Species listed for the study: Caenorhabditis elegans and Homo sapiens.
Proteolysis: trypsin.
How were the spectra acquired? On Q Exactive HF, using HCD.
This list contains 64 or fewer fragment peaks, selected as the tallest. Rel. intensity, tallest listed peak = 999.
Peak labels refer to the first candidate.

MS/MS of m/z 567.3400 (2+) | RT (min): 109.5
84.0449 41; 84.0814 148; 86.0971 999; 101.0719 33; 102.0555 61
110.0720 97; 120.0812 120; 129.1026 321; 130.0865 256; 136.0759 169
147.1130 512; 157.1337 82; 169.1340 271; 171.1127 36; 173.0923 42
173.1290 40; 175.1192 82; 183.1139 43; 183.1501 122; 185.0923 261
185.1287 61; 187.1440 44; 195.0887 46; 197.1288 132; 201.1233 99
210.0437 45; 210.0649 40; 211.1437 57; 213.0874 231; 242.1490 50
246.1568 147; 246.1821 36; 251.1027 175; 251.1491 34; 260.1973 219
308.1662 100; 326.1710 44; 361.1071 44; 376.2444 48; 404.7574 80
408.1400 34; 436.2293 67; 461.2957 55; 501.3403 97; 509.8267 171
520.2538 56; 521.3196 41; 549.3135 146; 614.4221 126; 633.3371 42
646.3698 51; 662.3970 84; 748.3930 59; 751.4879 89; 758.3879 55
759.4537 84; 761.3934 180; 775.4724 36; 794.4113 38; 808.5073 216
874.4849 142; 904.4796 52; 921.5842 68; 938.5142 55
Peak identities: 147.1130 [y(1)], 260.1973 [y(2)], 501.3403 [y(5)], 614.4221 [y(6)], 751.4879 [y(7)], 376.2444 [y(7)^2], 808.5073 [y(8)], 404.7574 [y(8)^2], 921.5842 [y(9)], 461.2957 [y(9)^2], 509.8267 [y(10)^2], 213.0874 [b(2)], 326.1710 [b(3)], 520.2538 [b(5)], 633.3371 [b(6)], 761.3934 [b(8)], 874.4849 [b(9)], 129.1026 [y(1)-H2O], 130.0865 [y(1)-NH3], 308.1662 [b(3)-H2O], 185.0923 [a(2)], 157.1337 [AI-CO internal], 171.1127 [LG internal], 183.1501 [PL-CO internal], 185.1287 [AI internal], 195.0887 [GH internal], 211.1437 [PL internal], 242.1490 [LGA internal], 251.1491 [HL internal], 84.0814 [immonium K-NH3], 86.0971 [immonium L/I], 110.0720 [immonium H]
Peptide candidates:
1. DPLGHLGAIIK | confident, 99%
PTMs: none; Chemical formula: C52H88N14O14; Precursor mass error: +4.4 ppm; Explained intensity: 67%; Protein's organism: Caenorhabditis elegans; Neutral mass: 1132.665 Da